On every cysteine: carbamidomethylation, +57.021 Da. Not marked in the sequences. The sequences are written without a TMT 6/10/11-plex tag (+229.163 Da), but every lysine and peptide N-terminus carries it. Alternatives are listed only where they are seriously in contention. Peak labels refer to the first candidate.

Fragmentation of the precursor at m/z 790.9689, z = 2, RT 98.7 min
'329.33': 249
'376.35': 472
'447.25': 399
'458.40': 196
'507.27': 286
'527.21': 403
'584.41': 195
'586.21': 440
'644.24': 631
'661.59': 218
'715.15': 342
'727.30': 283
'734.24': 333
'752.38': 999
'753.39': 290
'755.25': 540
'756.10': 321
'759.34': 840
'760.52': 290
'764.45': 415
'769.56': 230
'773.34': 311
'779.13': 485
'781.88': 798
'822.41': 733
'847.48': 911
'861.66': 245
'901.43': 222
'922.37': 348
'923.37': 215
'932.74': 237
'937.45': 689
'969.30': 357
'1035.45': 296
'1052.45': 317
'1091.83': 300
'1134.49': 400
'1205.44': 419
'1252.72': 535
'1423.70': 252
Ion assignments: y1 +K 376.35; y2 +A 447.25; y5 +YLV 822.41; y6 +D 937.45; y7 +D 1052.45; y7 2+ 527.21; y9 +TV 1252.72; b1 +V 329.33; b4 +TVD 644.24; b5 +D 759.34; b6 +Y 922.37; b7 +L 1035.45; b8 +V 1134.49; b9 +A 1205.44; parent-H2O 2+ 781.88; b5 iso1 760.52; b6 iso1 923.37
Proposed peptide: VTVDDYLVAK (99%)
Modifications: only the fixed ones
Theoretical neutral mass: 1579.9227 Da
Mass error: +0.3 ppm
Cleavages seen: 8 of 9
Precursor neutral mass: 1579.923 Da

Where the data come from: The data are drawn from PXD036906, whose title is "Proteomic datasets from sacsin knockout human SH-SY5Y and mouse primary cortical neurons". The sample was obtained from Mus musculus. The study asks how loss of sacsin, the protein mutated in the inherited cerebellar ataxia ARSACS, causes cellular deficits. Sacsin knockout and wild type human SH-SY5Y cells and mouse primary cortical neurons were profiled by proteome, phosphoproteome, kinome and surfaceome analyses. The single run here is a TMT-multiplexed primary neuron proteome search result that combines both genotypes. The enzyme used for digestion was trypsin. Dissociation method: CID. The fragment scans are low resolution (about ±0.5 m/z).